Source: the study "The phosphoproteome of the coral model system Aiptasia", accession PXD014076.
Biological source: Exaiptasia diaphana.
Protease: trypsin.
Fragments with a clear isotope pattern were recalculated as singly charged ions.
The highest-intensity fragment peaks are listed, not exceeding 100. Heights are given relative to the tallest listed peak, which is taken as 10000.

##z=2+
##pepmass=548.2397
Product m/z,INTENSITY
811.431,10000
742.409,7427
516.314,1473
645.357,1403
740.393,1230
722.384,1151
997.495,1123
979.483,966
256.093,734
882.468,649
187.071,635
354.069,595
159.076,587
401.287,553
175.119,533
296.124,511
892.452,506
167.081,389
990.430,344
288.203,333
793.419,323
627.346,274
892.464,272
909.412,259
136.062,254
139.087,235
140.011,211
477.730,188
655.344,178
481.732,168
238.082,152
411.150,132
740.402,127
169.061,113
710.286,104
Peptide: DAS[+79.9663]PEDLIR
How sure: almost certain, 99%
Other candidates: -
Chemical formula: C42H71N12O20P | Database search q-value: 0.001 | Protein: Talin (A0A913YQ65) | Taxon: Exaiptasia diaphana | Residues the ladder does not order: D1-A2
Peaks accounted for: 159.08 [a2], 169.06 [b2-H2O], 175.12 [y1], 187.07 [b2], 256.09 [b3-H3PO4], 288.20 [y2], 354.07 [b3], 401.29 [y3], 516.31 [y4], 627.35 [y5-H2O], 645.36 [y5], 742.41 [y6], 811.43 [y7-H3PO4], 882.47 [y8-H3PO4], 909.41 [y7]